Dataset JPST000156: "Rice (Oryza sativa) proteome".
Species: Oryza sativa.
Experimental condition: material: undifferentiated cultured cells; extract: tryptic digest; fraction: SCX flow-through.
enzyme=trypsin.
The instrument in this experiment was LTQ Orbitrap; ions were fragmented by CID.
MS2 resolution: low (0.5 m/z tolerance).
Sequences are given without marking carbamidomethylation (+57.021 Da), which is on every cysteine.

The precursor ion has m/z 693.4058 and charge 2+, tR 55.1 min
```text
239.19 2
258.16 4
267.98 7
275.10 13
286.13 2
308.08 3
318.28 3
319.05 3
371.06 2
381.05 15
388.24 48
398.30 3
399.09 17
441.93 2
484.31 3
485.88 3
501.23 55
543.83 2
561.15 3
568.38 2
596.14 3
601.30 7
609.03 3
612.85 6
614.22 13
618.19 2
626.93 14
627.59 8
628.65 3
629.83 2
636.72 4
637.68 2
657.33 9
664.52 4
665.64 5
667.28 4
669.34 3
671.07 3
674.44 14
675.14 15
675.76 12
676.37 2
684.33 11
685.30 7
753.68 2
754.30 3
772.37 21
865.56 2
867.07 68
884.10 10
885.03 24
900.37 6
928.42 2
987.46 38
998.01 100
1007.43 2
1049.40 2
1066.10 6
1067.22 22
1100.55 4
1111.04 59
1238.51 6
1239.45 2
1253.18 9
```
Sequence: (ac)-AATISQASLLLQK - confident, 99%
Modified residues: acetylation on the N-terminus
Molecular formula: C61H108N16O20
Monoisotopic mass: 1384.7926 Da
Precursor error: +3.2 ppm
Explained intensity: 36%
Bonds covered: 8 of 12
Protein match: E2 ubiquitin-conjugating enzyme (Os01g0839700, A0A8J8XQ44)
Position in protein: 2-14
Organism: Oryza sativa
Annotation: 275.10: y2; 388.24: y3; 501.23: y4; 772.37: y7; 900.37: y8; 987.46: y9; 1100.55: y10; 601.30: y11++; 286.13: b3; 399.09: b4; 614.22: b6; 484.31: y4-NH3; 267.98: b3-H2O; 381.05: b4-H2O; 596.14: b6-H2O; 667.28: b7-H2O; 657.33: a7